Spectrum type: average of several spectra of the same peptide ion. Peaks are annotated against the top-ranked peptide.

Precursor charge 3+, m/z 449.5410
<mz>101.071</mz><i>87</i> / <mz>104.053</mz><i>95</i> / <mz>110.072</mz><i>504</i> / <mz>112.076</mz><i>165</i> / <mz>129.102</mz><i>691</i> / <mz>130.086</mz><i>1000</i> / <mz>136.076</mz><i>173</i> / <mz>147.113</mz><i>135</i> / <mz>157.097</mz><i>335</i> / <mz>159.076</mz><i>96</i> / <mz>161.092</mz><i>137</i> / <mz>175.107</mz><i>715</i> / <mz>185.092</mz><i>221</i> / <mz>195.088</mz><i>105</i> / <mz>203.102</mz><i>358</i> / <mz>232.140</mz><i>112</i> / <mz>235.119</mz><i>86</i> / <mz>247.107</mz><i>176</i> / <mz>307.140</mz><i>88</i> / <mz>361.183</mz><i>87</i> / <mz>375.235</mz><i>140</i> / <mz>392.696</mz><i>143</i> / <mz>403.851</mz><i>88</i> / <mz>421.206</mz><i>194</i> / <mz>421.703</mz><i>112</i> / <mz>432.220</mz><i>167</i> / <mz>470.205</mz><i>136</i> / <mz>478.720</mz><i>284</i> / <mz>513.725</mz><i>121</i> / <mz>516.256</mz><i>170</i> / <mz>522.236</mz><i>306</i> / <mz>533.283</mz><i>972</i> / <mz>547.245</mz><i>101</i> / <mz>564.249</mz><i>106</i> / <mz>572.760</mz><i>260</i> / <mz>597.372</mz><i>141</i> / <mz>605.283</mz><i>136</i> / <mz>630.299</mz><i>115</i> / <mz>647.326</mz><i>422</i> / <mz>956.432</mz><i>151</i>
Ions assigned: 533.28 y(4), 647.33 y(5), 392.70 y(6)++, 421.21 y(7)++, 956.43 y(8), 478.72 y(8)++, 522.24 y(9)++, 572.76 y(10)++, 203.10 b(2), 516.26 y(4)-NH3, 630.30 y(5)-NH3, 470.21 y(8)-NH3++, 513.73 y(9)-NH3++, 564.25 y(10)-NH3++, 185.09 b(2)-H2O, 175.11 a(2), 195.09 int(GH), 110.07 immonium H, 421.70 y(7)++ iso1
Interpretation: TTTSN[Deamidated]GHNPFRN
Reliability: 99%
PTMs: deamidation on N5
Chemical formula: C55H83N19O21
Monoisotopic mass: 1345.6011 Da
Share of listed intensity explained: 56%
Source protein: Outer membrane protein TolC (tolC, P02930)
Stretches of unproven order: P9-N12

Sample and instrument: Sample: Escherichia coli. Precursors were fragmented using HCD.